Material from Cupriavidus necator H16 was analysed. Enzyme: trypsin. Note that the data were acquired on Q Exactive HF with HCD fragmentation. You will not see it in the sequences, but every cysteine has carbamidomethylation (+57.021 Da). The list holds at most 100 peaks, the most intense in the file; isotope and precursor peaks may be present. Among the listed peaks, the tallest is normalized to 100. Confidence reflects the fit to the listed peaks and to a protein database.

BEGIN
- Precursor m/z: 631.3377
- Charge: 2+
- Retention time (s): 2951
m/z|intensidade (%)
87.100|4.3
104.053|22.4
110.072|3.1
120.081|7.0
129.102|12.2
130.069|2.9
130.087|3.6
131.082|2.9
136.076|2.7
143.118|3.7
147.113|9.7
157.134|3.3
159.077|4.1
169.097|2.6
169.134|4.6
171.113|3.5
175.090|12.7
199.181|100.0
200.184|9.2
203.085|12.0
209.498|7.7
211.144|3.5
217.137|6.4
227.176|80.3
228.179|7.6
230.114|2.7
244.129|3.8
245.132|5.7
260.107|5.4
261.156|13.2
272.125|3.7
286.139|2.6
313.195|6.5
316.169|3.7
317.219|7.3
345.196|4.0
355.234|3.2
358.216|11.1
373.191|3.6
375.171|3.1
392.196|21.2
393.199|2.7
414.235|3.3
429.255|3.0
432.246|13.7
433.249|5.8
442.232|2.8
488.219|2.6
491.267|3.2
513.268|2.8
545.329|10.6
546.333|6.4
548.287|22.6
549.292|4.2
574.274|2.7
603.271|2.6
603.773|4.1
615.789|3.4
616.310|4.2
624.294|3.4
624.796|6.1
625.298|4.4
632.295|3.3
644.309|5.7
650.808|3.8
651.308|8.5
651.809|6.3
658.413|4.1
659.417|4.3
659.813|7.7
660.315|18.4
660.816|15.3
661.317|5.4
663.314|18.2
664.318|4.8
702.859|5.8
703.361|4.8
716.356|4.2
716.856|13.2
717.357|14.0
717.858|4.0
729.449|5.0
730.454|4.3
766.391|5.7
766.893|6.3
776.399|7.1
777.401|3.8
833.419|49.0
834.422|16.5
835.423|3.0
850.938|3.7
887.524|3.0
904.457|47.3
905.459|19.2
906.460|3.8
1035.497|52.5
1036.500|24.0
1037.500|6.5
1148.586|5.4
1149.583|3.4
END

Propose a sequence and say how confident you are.
LLMAGLDGVMNK, firm, 99%

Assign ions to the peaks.
imm. M 104.05, y1-H2O 129.10, y1-NH3 130.09, internal GL-CO 143.12, y1 147.11, internal GL 171.11, internal MA-CO 175.09, a2 199.18, a2 13C 200.18, internal MA 203.09, internal LM-CO 217.14, b2 227.18, b2 13C 228.18, y2-NH3 244.13, internal LM 245.13, internal MAG 260.11, y2 261.16, internal DGV 272.13, internal GLD 286.14, internal LMA 316.17, b3 358.22, internal LMAG 373.19, y3-NH3 375.17, y3 392.20, y3 13C 393.20, b4 429.26, y4 491.27, y5 548.29, y5 13C 549.29, y6 663.31, y6 13C 664.32, y7 776.40, y7 13C 777.40, y8 833.42, y8 13C 834.42, y8 13C2 835.42, y9 904.46, y9 13C 905.46, y9 13C2 906.46, y10 1035.50, y10 13C 1036.50, y10 13C2 1037.50, y11 1148.59, y11 13C 1149.58

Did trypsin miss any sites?
Missed sites: 0.

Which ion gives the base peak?
The annotation at m/z 199.181 is a2, which stands for the first 2 residues (LL), charge 1+, minus CO.